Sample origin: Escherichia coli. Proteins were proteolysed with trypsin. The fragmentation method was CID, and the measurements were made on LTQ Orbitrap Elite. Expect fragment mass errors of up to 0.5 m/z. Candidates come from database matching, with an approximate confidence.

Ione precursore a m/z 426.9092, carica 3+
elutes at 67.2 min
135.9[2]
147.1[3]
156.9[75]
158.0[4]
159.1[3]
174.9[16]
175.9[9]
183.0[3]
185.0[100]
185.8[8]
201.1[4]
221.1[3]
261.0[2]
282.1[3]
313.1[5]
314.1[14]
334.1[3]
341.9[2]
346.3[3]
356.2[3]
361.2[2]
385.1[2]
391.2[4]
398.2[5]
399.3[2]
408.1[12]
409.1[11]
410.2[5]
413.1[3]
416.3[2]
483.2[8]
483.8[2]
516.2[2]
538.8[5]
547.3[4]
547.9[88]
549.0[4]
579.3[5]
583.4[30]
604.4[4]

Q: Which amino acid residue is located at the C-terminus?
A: That is lysine (K).

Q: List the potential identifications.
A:
- LAEVASEYLRK - 0.99

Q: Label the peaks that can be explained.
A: 185.0 b2; 547.9 y9²⁺; 156.9 a2; 583.4 y10²⁺; 314.1 b3; 483.2 y8²⁺; 579.3 y4; 413.1 b4; 147.1 y1; 135.9 immonium Y; 416.3 y3

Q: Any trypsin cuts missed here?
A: The sequence shows 1: after R10.